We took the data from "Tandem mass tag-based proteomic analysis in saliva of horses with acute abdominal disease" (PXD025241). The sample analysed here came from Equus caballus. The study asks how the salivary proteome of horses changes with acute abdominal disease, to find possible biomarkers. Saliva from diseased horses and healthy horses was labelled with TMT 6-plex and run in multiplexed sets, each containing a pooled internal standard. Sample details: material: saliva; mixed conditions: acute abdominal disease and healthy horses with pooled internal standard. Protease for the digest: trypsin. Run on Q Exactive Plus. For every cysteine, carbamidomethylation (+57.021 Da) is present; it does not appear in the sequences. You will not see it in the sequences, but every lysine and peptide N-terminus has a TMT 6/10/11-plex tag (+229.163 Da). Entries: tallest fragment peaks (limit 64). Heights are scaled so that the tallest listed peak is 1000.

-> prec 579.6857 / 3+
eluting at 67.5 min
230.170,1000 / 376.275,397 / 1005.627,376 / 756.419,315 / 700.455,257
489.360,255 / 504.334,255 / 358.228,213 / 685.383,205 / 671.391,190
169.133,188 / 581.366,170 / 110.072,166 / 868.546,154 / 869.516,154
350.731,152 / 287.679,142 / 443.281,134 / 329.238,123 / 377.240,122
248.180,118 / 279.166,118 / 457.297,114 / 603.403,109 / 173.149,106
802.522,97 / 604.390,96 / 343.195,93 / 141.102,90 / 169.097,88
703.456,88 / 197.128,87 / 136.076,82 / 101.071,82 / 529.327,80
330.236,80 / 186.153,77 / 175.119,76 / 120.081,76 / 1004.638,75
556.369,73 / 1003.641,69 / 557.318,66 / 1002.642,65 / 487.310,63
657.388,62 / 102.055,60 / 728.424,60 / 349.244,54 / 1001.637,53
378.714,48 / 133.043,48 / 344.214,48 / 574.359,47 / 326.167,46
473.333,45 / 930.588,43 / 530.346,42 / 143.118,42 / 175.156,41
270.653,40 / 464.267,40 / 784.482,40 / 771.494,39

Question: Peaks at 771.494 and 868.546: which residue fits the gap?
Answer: The interval measures 97.052 and matches proline (P), residue mass 97.053.

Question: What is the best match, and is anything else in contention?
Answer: VNNQALPAPVQK
Confidence in the match: 0.99
Alternative assignments: nothing close

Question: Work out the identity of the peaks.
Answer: 376.28 [y1], 504.33 [y2], 603.40 [y3], 700.46 [y4], 350.73 [y4(2+)], 771.49 [y5], 868.55 [y6], 329.24 [b1], 443.28 [b2], 557.32 [b3], 685.38 [b4], 756.42 [b5], 487.31 [y2-NH3], 529.33 [a3], 657.39 [a4], 728.42 [a5], 101.07 [Imm-Q], 230.17 [intact tag]

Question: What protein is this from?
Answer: Ig-like domain-containing protein (H9GZT5), residues 298 to 309 (not unique: other genes encoding it, 1).

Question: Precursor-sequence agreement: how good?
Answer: The deviation from the calculated m/z of 579.6856 is +0.1 ppm.

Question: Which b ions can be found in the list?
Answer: b1, b2, b3, b4 and b5.